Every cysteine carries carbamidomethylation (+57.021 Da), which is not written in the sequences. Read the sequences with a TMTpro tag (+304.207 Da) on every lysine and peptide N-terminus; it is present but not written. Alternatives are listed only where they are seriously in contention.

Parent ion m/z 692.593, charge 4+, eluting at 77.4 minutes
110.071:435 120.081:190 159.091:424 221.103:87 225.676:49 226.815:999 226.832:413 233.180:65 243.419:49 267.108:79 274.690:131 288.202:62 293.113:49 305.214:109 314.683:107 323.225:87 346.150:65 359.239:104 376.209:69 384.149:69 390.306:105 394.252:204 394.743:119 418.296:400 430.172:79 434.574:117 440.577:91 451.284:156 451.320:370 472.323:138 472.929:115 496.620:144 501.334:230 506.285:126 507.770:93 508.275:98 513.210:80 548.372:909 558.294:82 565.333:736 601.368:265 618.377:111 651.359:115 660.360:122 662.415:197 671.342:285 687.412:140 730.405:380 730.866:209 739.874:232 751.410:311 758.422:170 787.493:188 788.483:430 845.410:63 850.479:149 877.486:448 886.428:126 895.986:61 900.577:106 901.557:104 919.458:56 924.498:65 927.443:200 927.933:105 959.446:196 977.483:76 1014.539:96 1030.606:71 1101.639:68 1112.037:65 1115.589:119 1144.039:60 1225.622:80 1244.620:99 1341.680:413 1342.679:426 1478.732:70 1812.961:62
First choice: IM(ox)WVM(ox)YEHPETHFEELALR
ID confidence: 0.99
Modifications: oxidation on M2 and oxidation on M5
Monoisotopic mass: 2766.3470 Da
Bonds covered: 15 of 18
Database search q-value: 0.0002
Peaks accounted for: {"110.071": "Imm-H", "120.081": "Imm-F", "159.091": "Imm-W", "267.108": "EH internal", "288.202": "y2", "293.113": "YE internal", "305.214": "whole tag", "359.239": "y3", "390.306": "a1", "418.296": "b1", "430.172": "YEH internal", "472.323": "y4", "501.334": "b2-CH4SO", "507.770": "y8(2+)", "508.275": "y8(2+) M+1", "558.294": "y9(2+)", "565.333": "b2", "601.368": "y5", "671.342": "y11(2+)", "687.412": "b3-CH4SO", "730.405": "y6", "730.866": "y12-H2O(2+)", "739.874": "y12(2+)", "751.410": "b3", "850.479": "b4", "877.486": "y7", "927.443": "y15-CH4SO(2+)", "959.446": "y15(2+)", "1014.539": "y8", "1115.589": "y9", "1225.622": "b7-CH4SO", "1244.620": "y10", "1341.680": "y11", "1342.679": "y11 M+1", "1478.732": "y12"}

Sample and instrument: Protease: trypsin. These spectra were measured on Orbitrap Fusion Lumos.